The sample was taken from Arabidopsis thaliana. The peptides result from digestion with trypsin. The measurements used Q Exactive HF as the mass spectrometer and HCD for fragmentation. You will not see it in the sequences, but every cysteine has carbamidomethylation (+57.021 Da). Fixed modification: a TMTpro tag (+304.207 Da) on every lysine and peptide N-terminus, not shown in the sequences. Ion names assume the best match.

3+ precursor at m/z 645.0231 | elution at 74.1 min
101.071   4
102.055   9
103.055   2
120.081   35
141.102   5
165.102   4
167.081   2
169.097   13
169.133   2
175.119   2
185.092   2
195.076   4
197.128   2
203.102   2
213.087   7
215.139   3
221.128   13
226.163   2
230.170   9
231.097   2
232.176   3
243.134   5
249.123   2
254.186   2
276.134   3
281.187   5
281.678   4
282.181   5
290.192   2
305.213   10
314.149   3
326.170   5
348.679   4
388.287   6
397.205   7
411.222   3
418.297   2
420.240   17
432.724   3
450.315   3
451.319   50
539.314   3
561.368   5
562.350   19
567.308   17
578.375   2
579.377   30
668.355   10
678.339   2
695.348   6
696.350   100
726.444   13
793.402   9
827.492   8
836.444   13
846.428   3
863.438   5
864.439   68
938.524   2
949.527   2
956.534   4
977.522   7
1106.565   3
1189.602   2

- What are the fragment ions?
  451.319 = y1 +K, 226.163 = y1 2+, 579.377 = y2 +Q, 290.192 = y2 2+, 726.444 = y3 +F, 827.492 = y4 +T, 956.534 = y5 +E, 420.240 = b1 +D, 567.308 = b2 +F, 696.350 = b3 +E, 793.402 = b4 +P, 864.439 = b5 +A, 977.522 = b6 +I, 1106.565 = b7 +E, 561.368 = y2-H2O, 562.350 = y2-NH3, 281.678 = y2-NH3 2+, 938.524 = y5-H2O, 678.339 = b3-H2O, 846.428 = b5-H2O, 1189.602 = b8-H2O, 539.314 = a2, 668.355 = a3, 836.444 = a5, 949.527 = a6, 141.102 = PA-CO internal, 169.097 = PA internal, 203.102 = ET-CO internal, 213.087 = ET-H2O internal, 215.139 = IE-CO internal, 221.128 = TF-CO internal, 231.097 = ET internal, 243.134 = IE internal, 249.123 = TF internal, 276.134 = FQ internal, 282.181 = PAI internal, 411.222 = EPAI internal, 101.071 = Imm-Q, 102.055 = Imm-E, 120.081 = Imm-F, 305.213 = whole tag

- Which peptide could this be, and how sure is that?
  1. DFEPAIETFQK	99%

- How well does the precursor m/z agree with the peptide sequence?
  By calculation the m/z is 645.0236, which means an error of -0.8 ppm.

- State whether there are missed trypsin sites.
  The peptide contains none.

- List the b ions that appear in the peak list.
  b1, b2, b3, b4, b5, b6 and b7.